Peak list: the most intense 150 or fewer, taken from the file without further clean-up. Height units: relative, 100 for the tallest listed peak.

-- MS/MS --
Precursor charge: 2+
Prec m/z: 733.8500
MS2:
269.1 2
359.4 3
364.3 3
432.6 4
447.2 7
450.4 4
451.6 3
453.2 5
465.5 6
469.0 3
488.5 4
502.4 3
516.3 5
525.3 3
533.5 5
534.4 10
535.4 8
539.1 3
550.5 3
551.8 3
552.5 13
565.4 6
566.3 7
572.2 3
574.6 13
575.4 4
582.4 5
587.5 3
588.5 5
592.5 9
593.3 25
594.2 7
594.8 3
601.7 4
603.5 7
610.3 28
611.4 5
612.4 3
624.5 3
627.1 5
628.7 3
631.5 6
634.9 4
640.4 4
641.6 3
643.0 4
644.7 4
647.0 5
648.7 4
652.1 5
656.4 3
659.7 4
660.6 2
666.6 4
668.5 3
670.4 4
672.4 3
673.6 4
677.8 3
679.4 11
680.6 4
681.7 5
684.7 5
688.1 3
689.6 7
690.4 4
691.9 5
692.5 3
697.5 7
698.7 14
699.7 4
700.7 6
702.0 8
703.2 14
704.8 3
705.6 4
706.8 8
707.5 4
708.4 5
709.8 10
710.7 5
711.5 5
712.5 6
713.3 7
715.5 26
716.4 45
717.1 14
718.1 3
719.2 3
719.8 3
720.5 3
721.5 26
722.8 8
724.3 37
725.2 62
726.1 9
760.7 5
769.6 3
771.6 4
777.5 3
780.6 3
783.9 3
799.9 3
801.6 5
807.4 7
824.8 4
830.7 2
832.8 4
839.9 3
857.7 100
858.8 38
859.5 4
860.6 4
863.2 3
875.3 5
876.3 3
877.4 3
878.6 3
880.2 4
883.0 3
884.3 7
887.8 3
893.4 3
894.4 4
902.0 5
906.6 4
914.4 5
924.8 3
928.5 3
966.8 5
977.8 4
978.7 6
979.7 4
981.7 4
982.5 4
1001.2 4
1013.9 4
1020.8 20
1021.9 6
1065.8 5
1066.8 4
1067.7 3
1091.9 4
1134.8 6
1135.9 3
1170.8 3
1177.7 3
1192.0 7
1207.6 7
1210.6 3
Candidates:
1. C(cam)DGNYPSVSGAVLK	0.99
Modifications: carbamidomethylation on C1
Chemical formula: C62H99N17O22S
Monoisotopic mass: 1465.6871 Da
Share of listed intensity explained: 34%
Backbone bonds with an ion: 8 of 13
Precursor neutral mass: 1465.685 Da
Stretches of unproven order: C1-G3, S9-A11, L13-K14
Fragment ions: 359.4 is y3; 447.2 is b4; 574.6 is y6; 575.4 is y6 isotope; 592.5 is b5-H2O; 593.3 is b5-NH3; 594.2 is b5-NH3 isotope; 610.3 is b5; 611.4 is b5 isotope; 673.6 is y7; 679.4 is a6; 725.2 is p-H2O++; 760.7 is y8; 857.7 is y9; 858.8 is y9 isotope; 1020.8 is y10; 1021.9 is y10 isotope; 1134.8 is y11; 1135.9 is y11 isotope; 1207.6 is b12

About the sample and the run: The sample was sourced from Selaginella moellendorffii. Sample details: run type: fraction series; material: green tissue; extract: native protein extract, size exclusion chromatography; fraction: SEC fraction 30. Digestion was done with trypsin. Instrument of acquisition: Orbitrap Fusion Lumos. Low-resolution MS/MS; allow 0.5 m/z on fragment masses.